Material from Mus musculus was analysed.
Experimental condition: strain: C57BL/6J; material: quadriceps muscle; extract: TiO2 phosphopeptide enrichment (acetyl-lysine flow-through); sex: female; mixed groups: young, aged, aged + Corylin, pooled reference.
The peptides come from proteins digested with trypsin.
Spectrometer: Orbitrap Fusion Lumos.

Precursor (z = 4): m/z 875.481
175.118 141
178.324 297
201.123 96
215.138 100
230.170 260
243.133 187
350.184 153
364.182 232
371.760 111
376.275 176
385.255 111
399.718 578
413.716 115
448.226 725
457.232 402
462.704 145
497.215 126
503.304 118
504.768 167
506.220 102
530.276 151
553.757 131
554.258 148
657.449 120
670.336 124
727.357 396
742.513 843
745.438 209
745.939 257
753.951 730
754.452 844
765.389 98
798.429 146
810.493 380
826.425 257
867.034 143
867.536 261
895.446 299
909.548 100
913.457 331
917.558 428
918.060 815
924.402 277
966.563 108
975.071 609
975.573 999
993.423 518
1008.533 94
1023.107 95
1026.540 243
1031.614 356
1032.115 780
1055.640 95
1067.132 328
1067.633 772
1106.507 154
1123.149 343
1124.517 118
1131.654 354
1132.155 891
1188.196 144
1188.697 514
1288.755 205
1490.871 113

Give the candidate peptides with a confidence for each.
1) (tmt)-EGNAS(ph)GVSLLEALDTILPPTRPTDK(tmt)PLR, probability 99%

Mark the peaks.
y15^2 iso1 = 975.573; y18^2 iso1 = 1132.155; y11^2 iso1 = 754.452; y4 = 742.513; y14^2 iso1 = 918.060; y16^2 iso1 = 1032.115; y17^2 iso1 = 1067.633; y11^2 = 753.951; y15^2 = 975.071; b8-H2O = 993.423; y14^2 = 917.558; b6-H3PO4 = 727.357; y12^2 = 810.493; y16^2 = 1031.614; y18^2 = 1131.654; y18-NH3^2 = 1123.149; b8-H3PO4 = 913.457; y17^2 = 1067.132; b7 = 924.402; y13^2 iso1 = 867.536; tag ion = 230.170; y11-NH3^2 iso1 = 745.939; b7-H3PO4 = 826.425; b9-H3PO4 = 1026.540; y11-NH3^2 = 745.438; internal LE = 243.133; b9-H2O = 1106.507; b3 = 530.276; y19^2 = 1188.196; y13^2 = 867.034; y1 = 175.118; b5-H3PO4 = 670.336; b9 = 1124.517; y3 = 385.255; y4^2 = 371.760; y15-NH3^2 = 966.563; internal TI = 215.138; internal SL = 201.123; y16-NH3^2 = 1023.107; y7 = 1055.640

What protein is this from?
Elongation factor 1-alpha 2 (Eef1a2, P62631), residues 220 to 247.

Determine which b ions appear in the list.
b3, b7 and b9.